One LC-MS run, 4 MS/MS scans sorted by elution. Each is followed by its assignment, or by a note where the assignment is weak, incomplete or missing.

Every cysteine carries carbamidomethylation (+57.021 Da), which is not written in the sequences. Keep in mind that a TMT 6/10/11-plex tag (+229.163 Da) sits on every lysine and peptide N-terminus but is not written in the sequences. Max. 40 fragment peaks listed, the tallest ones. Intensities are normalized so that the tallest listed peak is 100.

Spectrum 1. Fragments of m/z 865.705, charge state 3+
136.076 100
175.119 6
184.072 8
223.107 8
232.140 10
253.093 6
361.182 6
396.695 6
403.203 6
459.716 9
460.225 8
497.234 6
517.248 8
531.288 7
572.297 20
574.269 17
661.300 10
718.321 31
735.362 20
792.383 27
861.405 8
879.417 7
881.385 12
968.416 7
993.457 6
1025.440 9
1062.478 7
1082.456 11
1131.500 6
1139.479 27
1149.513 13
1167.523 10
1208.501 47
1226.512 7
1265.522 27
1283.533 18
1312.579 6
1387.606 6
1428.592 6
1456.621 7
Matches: unidentified

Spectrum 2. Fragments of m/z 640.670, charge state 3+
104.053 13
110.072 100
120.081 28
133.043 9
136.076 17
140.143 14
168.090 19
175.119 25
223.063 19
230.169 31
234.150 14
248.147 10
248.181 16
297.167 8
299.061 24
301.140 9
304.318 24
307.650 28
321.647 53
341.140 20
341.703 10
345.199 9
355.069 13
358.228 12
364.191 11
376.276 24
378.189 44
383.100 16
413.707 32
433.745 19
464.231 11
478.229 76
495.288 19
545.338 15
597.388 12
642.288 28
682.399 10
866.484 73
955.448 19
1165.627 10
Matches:
#1 DCHLAQ[Deamidated]VPSHTVVAR (99%)
Share of listed intensity explained: 60%
Bonds covered: 9 of 14
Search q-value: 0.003
Taxon: Homo sapiens
Assignments: 110.072 -> immonium H, 133.043 -> immonium C(cam), 175.119 -> y1+, 230.169 -> tag ion, 321.647 -> b3++, 341.703 -> y6++, 345.199 -> b1+, 378.189 -> b4++, 413.707 -> b5++, 433.745 -> y8++, 478.229 -> b6++, 545.338 -> y5+, 642.288 -> b3+, 682.399 -> y6+, 866.484 -> y8+, 955.448 -> b6+, 1165.627 -> y11+

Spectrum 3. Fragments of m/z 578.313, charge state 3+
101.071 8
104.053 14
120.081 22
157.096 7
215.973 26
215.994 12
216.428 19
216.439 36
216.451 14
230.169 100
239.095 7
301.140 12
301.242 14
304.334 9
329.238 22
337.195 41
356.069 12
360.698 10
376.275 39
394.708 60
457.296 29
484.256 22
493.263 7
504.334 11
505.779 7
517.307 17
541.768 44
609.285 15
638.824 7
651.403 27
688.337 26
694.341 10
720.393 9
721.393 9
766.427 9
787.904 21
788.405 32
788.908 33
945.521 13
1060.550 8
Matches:
#1 VQPYLDDFQK with a sodium ion in place of a proton (+21.982 Da); the site is not settled (90%)
Taxon: Homo sapiens
Assignments: 101.071 -> immonium Q, 120.081 -> immonium F, 230.169 -> tag ion, 301.242 -> a1+, 329.238 -> b1+, 376.275 -> y1+, 394.708 -> y4++, 457.296 -> b2+, 504.334 -> y2+, 638.824 -> y8++, 651.403 -> y3+, 694.341 -> y9-NH3++, 788.405 -> y4+, 945.521 -> b6+

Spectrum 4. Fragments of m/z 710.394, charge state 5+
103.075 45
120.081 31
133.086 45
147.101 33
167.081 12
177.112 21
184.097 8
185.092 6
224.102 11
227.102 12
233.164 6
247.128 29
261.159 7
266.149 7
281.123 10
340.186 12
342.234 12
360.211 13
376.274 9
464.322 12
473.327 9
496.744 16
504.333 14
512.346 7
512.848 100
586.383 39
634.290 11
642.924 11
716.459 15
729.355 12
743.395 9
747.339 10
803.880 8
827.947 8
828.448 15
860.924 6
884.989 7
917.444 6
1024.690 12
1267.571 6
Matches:
#1 THTCP[Oxidation]PCPAPELLGGPSVFLFPPKPK (15%)
#2 THTCPP[Oxidation]CPAPELLGGPSVFLFPPKPK (15%)
#3 THTCPPCP[Oxidation]APELLGGPSVFLFPPKPK (15%)
These differ only in where the modification sits.
Assignments (top candidate): 120.081 -> immonium F, 167.081 -> int PS-H2O, 185.092 -> int PS, 227.102 -> int PE, 233.164 -> int FL-CO, 261.159 -> int FL, 266.149 -> int PAP, 340.186 -> int PEL, 342.234 -> y5+++, 376.274 -> y1+, 464.322 -> y4++, 473.327 -> y2+, 504.333 -> y5-NH3++, 512.848 -> y5++, 586.383 -> y6++, 634.290 -> b9++, 642.924 -> y7++, 716.459 -> y8++, 729.355 -> b4+, 747.339 -> b11++, 803.880 -> b12++, 917.444 -> b15++, 1024.690 -> y5+, 1267.571 -> b9+

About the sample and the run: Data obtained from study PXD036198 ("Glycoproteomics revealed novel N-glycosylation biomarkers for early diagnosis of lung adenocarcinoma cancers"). Sample from Homo sapiens. The study asked whether plasma protein N-glycosylation sites can serve as biomarkers for early diagnosis of lung adenocarcinoma. Plasma from stage I lung adenocarcinoma patients and healthy controls was TMT-labelled, enriched for N-glycopeptides and analysed by LC-MS/MS. Only a few fraction runs of one multiplexed set are deposited here. Conditions of this sample: material: blood plasma; extract: HILIC-enriched N-glycopeptides, deglycosylated with PNGase F; mixed groups: stage I lung adenocarcinoma and healthy controls. Proteins were digested with trypsin. Tandem mass spectra were obtained on Q Exactive HF by means of HCD fragmentation.